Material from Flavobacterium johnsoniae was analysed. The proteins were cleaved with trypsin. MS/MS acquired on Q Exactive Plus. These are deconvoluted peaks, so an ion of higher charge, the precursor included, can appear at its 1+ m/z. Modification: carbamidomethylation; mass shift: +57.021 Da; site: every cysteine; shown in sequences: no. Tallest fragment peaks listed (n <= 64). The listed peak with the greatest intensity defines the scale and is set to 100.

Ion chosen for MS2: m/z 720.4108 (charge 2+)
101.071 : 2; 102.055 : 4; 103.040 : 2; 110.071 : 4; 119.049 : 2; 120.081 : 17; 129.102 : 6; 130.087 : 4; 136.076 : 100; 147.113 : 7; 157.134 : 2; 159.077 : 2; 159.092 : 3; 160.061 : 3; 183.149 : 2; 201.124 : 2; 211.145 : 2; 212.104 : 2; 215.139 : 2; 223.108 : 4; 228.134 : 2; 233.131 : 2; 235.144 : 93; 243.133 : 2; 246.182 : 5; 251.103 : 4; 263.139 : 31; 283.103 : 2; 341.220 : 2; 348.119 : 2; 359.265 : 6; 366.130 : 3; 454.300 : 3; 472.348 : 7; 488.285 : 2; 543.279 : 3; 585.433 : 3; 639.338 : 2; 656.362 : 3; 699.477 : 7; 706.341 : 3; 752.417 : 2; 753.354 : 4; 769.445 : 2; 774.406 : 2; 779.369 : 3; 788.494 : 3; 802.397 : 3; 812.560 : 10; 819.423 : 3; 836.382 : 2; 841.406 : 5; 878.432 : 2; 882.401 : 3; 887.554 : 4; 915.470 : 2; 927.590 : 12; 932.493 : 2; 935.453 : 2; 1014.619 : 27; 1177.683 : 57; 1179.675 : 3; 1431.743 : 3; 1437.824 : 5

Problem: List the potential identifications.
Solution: YVYSDLNLLLVK (secure)

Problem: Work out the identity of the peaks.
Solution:
m/z 129.102: y1-H2O
m/z 130.087: y1-NH3
m/z 136.076: Imm-Y
m/z 147.113: y1
m/z 223.108: internal YS-CO
m/z 228.134: internal LN
m/z 235.144: a2
m/z 246.182: y2
m/z 251.103: internal YS
m/z 263.139: b2
m/z 341.220: internal LNL
m/z 348.119: internal YSD-H2O
m/z 359.265: y3
m/z 366.130: internal YSD
m/z 454.300: internal LNLL
m/z 472.348: y4
m/z 585.433: y5
m/z 699.477: y6
m/z 812.560: y7
m/z 927.590: y8
m/z 1014.619: y9
m/z 1177.683: y10

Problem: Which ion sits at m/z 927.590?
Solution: Assignment for m/z 927.590: y8, i.e. the last 8 residues (DLNLLLVK), charge 1+.

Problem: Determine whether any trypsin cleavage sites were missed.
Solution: No site was missed.